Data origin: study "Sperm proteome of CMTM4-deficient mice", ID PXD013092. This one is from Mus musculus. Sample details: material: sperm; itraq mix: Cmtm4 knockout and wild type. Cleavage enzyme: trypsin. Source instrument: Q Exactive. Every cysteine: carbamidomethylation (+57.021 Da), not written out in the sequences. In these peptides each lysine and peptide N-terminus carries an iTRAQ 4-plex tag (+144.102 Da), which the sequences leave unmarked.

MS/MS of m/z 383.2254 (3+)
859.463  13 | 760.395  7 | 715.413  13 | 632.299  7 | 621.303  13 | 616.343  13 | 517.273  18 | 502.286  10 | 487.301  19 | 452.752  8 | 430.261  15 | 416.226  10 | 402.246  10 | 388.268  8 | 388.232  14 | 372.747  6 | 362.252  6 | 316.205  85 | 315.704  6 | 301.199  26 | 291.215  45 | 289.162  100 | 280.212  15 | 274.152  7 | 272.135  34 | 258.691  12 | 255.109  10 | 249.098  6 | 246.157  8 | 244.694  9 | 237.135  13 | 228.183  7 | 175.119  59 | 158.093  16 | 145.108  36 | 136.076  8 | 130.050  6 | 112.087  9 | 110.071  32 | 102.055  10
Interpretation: VKDLDNR
Probability correct: 0.99
Other candidates: none
Chemical formula: C43[13C]6H86N14[15N]2O15
Calculated monoisotopic mass: 1146.6601 Da
Intensity explained: 58%
Bond coverage: 6 of 6
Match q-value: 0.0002
Source protein: Dolichyl-diphosphooligosaccharide--protein glycosyltransferase subunit STT3A (Stt3a, P46978)
Location: 694-700
Species: Mus musculus
Measured neutral mass: 1146.654 Da
What each peak is:
y1: 175.119
y2: 289.162
y4: 517.273
y5: 632.299
y6++: 452.752
b2++: 258.691
b3++: 316.205
b4++: 372.747
b5++: 430.261
y1-NH3: 158.093
y2-NH3: 272.135
int KD: 388.232
int KDLD: 616.343
imm R-NH3: 112.087
intact tag: 145.108